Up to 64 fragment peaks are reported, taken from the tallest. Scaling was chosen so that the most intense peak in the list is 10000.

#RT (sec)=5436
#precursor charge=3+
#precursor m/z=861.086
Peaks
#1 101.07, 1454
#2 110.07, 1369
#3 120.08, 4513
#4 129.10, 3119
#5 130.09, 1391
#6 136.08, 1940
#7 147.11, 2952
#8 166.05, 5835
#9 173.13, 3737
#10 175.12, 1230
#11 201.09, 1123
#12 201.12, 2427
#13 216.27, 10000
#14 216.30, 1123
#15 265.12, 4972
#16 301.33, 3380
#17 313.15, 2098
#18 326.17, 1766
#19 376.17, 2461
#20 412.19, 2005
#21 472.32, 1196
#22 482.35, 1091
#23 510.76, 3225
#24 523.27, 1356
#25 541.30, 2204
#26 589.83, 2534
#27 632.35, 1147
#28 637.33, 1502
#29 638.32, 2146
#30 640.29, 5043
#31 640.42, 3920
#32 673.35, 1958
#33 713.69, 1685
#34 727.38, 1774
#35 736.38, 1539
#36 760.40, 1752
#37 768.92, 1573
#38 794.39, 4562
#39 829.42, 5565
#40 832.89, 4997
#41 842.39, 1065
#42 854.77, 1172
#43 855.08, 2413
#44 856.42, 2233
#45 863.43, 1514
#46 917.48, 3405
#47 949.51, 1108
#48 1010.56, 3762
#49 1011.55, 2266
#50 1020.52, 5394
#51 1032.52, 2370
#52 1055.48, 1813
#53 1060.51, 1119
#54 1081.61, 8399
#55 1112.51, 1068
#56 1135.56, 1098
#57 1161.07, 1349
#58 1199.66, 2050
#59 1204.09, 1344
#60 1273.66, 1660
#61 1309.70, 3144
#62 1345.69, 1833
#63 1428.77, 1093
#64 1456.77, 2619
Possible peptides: {"AEIEARADRFSSCIDMGQELLAR": "90%"}
Chemical formula: C107H177N33O37S2
Share of listed intensity explained: 18%
Backbone bonds with an ion: 6 of 22
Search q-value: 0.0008
From protein: Spectrin beta chain (Sptbn2, Q68FG2)
Taxon: Mus musculus
Neutral mass: 2580.236 Da
Fragment ions:
m/z 832.89: b15²⁺
m/z 120.08: imm F
m/z 917.48: y8
m/z 855.08: prec-H2O³⁺
m/z 1032.52: y9
m/z 856.42: b8
m/z 1055.48: b19²⁺
m/z 863.43: y15²⁺
m/z 101.07: imm Q
m/z 1204.09: b22²⁺
m/z 175.12: y1
m/z 472.32: y4
m/z 201.09: b2

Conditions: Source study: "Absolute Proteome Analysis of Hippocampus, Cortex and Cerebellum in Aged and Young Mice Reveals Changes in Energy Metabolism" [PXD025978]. Sample source (organism): Mus musculus. Recorded for this sample: strain: C57BL/10J; extract: SDS lysate, MED FASP LysC and trypsin digest. Protease used: trypsin. Instrument used: Q Exactive HF. Fragmentation used: HCD.